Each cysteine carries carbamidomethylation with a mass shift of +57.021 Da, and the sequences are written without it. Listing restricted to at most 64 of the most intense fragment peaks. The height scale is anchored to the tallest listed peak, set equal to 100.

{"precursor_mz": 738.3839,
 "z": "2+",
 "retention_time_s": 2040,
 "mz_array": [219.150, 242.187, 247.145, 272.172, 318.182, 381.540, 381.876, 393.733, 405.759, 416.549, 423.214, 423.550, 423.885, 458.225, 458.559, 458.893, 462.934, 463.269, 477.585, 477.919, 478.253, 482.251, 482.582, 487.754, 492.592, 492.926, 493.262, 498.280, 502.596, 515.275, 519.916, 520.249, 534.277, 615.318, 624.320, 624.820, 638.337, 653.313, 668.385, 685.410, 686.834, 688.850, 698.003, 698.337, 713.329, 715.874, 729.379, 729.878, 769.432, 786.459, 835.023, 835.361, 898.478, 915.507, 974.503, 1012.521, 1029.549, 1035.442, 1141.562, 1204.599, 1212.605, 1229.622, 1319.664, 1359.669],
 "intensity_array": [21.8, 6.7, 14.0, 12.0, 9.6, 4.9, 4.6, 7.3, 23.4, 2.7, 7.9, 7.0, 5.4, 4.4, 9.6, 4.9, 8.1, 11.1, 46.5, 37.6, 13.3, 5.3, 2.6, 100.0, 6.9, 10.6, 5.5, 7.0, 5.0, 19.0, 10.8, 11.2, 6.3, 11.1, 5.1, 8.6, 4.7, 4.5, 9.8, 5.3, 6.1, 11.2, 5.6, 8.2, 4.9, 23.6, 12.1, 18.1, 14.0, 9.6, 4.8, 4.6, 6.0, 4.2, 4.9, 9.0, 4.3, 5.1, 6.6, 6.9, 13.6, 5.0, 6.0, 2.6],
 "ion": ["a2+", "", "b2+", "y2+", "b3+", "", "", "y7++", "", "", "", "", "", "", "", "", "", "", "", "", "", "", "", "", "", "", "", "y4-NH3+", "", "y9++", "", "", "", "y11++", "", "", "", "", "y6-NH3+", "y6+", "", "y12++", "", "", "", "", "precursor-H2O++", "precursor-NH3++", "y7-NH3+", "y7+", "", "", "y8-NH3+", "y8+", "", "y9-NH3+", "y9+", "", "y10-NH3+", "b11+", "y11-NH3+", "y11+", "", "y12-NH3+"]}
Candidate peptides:
- VFAENETGLSRPR (near certain, 99%)
Modifications: none
Chemical formula: C63H102N20O21
Mass error: +0.3 ppm
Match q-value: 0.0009
Source protein: Titin (Ttn, A2ASS6)
Position in protein: 32294-32306
Protein's organism: Mus musculus

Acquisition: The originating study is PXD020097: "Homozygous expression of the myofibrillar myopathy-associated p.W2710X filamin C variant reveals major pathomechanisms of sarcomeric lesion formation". The analysed material came from Mus musculus. Digestion: trypsin. What were the spectra measured on? Q Exactive.